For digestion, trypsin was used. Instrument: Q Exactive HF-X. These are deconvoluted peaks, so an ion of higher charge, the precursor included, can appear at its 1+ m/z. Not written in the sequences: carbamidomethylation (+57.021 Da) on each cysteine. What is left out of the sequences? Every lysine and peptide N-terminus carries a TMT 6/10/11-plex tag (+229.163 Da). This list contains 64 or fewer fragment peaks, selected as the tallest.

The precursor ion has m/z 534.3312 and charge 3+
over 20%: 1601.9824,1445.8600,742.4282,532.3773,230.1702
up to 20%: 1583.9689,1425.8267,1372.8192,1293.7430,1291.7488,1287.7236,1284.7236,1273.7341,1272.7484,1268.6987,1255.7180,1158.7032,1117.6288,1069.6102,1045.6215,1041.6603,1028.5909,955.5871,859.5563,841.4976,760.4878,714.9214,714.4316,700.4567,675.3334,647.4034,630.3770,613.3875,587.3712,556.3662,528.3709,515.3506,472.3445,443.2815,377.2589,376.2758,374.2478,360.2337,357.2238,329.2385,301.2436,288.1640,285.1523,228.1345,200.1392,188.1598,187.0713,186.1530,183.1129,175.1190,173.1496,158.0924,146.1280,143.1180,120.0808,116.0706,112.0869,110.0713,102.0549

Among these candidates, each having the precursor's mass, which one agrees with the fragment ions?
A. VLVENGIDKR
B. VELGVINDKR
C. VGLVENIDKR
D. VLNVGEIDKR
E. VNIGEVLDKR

Option E. The b and y ions that match come to 8 for A, 6 for B, 8 for C, 10 for D and 15 for E.

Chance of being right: 0.99
Fragment annotation:
- 175.1190: y1
- 532.3773: y2
- 647.4034: y3
- 760.4878: y4
- 859.5563: y5
- 1045.6215: y7
- 1158.7032: y8
- 1272.7484: y9
- 329.2385: b1
- 443.2815: b2
- 556.3662: b3
- 613.3875: b4
- 742.4282: b5
- 841.4976: b6
- 1069.6102: b8
- 158.0924: y1-NH3
- 515.3506: y2-NH3
- 630.3770: y3-NH3
- 1028.5909: y7-NH3
- 1255.7180: y9-NH3
- 301.2436: a1
- 528.3709: a3
- 714.4316: a5
- 187.0713: int(GE)
- 200.1392: int(NI-CO)
- 228.1345: int(NI)
- 102.0549: imm E
- 112.0869: imm R-NH3
- 230.1702: tag ion